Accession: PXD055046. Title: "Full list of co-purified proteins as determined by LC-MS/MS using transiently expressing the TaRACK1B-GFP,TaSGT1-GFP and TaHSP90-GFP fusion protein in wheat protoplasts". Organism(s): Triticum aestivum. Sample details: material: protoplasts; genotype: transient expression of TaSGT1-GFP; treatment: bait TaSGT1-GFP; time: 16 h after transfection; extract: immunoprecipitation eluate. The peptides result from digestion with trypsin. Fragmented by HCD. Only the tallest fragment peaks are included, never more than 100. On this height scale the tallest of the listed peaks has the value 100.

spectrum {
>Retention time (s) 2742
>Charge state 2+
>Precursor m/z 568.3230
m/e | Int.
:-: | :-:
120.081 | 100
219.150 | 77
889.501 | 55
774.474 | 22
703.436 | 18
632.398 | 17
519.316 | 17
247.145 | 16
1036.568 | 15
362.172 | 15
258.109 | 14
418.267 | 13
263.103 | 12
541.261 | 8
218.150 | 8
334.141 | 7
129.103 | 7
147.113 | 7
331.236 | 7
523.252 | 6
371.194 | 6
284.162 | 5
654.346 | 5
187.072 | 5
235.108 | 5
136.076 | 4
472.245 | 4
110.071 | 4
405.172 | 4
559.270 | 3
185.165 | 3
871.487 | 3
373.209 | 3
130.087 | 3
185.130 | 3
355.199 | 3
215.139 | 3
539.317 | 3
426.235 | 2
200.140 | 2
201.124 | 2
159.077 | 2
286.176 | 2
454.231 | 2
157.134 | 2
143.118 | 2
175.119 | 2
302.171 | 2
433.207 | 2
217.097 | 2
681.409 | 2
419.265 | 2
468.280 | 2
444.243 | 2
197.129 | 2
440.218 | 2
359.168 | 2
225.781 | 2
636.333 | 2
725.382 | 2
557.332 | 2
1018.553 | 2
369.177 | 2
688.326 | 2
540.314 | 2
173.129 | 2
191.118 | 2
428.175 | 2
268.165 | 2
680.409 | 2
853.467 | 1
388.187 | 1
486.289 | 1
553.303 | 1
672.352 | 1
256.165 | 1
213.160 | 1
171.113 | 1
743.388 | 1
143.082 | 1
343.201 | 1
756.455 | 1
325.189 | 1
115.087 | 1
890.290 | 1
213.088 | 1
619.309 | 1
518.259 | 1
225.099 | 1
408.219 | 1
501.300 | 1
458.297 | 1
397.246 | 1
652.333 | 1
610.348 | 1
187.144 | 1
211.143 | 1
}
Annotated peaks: AA-CO internal at 115.09, Imm-F at 120.08, y1-H2O at 129.10, y1-NH3 at 130.09, AA internal at 143.08, y1 at 147.11, AL-CO internal at 157.13, DA-CO internal at 159.08, AL internal at 185.13, DA internal at 187.07, LT-CO internal at 187.14, LT-H2O internal at 197.13, y2-H2O at 200.14, y2-NH3 at 201.12, LT internal at 215.14, y2 at 218.15, a2 at 219.15, FD-CO internal at 235.11, b2 at 247.15, AAL internal at 256.17, DAA internal at 258.11, FD internal at 263.10, ALT-H2O internal at 268.17, LTS-H2O internal at 284.16, ALT internal at 286.18, LTS internal at 302.17, y3 at 331.24, FDA internal at 334.14, b3 at 362.17, DAAL internal at 371.19, ALTS internal at 373.21, y4 at 418.27, b4 at 433.21, y5-H2O at 501.30, y5 at 519.32, y6 at 632.40, y7 at 703.44, y8 at 774.47, y9-H2O at 871.49, y9 at 889.50, y10-H2O at 1018.55, y10 at 1036.57
First choice: VFDAALTSLAK, 0.99
Mods: none
Chemical formula: C52H86N12O16
Monoisotopic mass: 1134.6285 Da
Precursor neutral mass: 1134.631 Da
Order not fixed by the main ion series: none